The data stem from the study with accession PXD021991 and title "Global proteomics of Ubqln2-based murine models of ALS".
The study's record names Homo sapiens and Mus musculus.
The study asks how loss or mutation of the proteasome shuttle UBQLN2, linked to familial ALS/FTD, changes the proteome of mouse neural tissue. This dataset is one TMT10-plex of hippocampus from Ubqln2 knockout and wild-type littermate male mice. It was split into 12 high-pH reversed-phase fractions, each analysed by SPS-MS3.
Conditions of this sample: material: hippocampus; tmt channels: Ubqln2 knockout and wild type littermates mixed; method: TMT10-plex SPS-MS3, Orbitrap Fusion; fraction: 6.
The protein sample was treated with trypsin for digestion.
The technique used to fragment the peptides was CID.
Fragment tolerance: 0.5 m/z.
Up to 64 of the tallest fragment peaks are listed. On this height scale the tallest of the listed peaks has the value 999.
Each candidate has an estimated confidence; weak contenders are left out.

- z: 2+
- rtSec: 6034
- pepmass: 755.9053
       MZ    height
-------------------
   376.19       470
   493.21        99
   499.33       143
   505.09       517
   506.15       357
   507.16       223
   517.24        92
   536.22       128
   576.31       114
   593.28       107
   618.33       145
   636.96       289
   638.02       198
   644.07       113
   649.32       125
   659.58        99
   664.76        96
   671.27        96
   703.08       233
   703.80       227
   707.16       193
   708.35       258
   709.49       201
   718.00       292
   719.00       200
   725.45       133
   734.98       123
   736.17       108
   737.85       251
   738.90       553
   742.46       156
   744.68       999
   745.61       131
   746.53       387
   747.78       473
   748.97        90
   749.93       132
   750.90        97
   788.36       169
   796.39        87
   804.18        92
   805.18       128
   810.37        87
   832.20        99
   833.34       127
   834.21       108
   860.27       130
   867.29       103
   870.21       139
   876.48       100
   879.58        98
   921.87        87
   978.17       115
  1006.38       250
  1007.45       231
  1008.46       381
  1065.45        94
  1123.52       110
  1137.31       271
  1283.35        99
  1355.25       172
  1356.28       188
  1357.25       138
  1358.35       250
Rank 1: [TMT6plex]-C[Carbamidomethyl]DAMSVLEK[TMT6plex] (0.95)
Mods: a TMT 6/10/11-plex tag on the N-terminus, carbamidomethylation on C1 and a TMT 6/10/11-plex tag on K9
Calculated monoisotopic mass: 1509.7937 Da
Precursor error: +1.6 ppm
Share of listed intensity explained: 19%
Bonds covered: 4 of 8
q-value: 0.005
Species: Mus musculus
Observed mass: 1509.796 Da
Residues whose order the peaks leave open: C1-D2, A3-M4, S5-V6, L7-E8
Matched peaks:
y1 +K[TMT6plex]: 376.19
y3 +LE: 618.33
b2 +[TMT6plex]-C[Carbamidomethyl]D: 505.09
b4 +AM: 707.16
b7 or y7: 1006.38
prec-H2O^2: 746.53
prec-NH3^2: 747.78